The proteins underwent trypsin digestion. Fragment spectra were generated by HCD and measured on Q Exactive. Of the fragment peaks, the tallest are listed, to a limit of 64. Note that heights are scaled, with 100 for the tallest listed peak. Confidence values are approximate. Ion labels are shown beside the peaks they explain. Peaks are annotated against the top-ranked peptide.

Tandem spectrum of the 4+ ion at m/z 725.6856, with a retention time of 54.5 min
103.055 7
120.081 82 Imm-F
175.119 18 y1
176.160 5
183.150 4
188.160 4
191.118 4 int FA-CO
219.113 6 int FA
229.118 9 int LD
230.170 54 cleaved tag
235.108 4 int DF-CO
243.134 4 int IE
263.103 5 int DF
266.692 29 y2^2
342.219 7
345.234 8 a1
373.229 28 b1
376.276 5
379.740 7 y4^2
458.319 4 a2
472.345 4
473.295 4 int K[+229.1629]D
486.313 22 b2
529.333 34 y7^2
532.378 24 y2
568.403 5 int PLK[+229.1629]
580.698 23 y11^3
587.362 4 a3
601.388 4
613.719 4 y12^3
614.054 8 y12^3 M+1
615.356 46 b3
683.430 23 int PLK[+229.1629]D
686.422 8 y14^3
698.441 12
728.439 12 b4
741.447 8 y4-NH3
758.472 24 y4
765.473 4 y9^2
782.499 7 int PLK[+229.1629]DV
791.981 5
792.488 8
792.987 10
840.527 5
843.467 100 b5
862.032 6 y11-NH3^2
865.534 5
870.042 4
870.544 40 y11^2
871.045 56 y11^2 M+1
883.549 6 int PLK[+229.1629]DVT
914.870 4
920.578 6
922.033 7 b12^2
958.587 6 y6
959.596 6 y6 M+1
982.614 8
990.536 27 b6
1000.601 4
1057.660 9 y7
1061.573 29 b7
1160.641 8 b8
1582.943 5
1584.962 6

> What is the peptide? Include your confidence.
[+229.1629]-E[+14.0157]IELDFAVPLK[+229.1629]DVTVPEK[+229.1629]R, probability 0.90

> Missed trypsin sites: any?
The peptide has 2, after K11 and K18.

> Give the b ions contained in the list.
b1, b2, b3, b4, b5, b6, b7, b8 and b12.

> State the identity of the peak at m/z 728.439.
m/z 728.439 is due to b4, that is, the first 4 residues (EIEL), charge 1+.